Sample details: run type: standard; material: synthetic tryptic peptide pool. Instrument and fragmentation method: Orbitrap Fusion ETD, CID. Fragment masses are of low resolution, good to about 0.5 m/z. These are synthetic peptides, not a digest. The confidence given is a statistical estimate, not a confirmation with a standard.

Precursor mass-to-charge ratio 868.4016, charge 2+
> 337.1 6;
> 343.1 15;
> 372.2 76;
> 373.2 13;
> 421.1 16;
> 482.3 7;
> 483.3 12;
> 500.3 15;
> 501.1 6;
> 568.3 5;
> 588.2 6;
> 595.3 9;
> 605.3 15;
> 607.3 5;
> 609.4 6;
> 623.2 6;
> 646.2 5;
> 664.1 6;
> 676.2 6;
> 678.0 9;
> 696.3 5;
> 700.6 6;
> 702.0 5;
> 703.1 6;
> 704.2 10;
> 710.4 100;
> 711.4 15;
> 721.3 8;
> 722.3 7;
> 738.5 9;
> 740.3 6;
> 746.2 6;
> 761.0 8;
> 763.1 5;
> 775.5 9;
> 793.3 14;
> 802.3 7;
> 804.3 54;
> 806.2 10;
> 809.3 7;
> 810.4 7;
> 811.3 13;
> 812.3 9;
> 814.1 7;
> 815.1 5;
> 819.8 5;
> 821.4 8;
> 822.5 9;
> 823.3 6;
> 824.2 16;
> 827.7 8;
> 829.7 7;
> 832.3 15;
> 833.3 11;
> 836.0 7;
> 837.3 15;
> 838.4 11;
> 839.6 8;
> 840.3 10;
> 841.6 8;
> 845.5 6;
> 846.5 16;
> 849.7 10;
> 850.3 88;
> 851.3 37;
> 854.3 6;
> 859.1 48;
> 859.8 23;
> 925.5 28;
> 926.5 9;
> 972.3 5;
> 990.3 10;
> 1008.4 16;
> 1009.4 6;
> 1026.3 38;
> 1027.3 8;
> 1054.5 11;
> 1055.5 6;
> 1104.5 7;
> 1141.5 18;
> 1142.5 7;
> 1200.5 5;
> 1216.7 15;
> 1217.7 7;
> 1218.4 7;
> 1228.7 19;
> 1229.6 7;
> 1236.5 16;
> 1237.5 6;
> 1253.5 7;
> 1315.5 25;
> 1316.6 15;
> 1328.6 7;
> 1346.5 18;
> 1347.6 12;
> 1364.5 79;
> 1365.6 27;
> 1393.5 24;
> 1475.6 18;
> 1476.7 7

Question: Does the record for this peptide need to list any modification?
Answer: Yes. To report: carbamidomethylation on C3.

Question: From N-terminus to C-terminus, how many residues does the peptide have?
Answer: The peptide has 15 residues.

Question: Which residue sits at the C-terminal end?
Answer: Lysine, K.

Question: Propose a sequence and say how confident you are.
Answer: PYC[Carbamidomethyl]SSSESQPLQPQK
How sure: 0.99
Other candidates: none in contention

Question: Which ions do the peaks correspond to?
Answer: y6 = 710.4, b12 = 1364.5, y3 = 372.2, p-H2O++ = 859.1, b9 = 1026.3, y8 = 925.5, b12 iso1 = 1365.6, y12 = 1315.5, y11 = 1228.7, y13 = 1475.6, y10 = 1141.5, b12-H2O = 1346.5, b11 = 1236.5, b3 = 421.1, b9-H2O = 1008.4, y6 iso1 = 711.4, y4 = 500.3, y12 iso1 = 1316.6, y3 iso1 = 373.2, b7 = 811.3, b12-H2O iso1 = 1347.6, y4-NH3 = 483.3, y7 = 838.4, y9 = 1054.5, y13++ = 738.5, y5-H2O or b5 = 595.3, y8 iso1 = 926.5, b9 iso1 = 1027.3, y7-NH3 = 821.4, b11-H2O = 1218.4, y10 iso1 = 1142.5, y4-H2O = 482.3, y13 iso1 = 1476.7, y11 iso1 = 1229.6, y9 iso1 = 1055.5, y4 iso1 = 501.1, b6-H2O = 664.1, b11 iso1 = 1237.5

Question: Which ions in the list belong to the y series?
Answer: y3, y4, y6, y7, y8, y9, y10, y11, y12 and y13.

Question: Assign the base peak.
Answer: The ion at m/z 710.4 is y6, corresponding to the last 6 residues (PLQPQK), charge 1+.

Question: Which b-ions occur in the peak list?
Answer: b3, b7, b9, b11 and b12.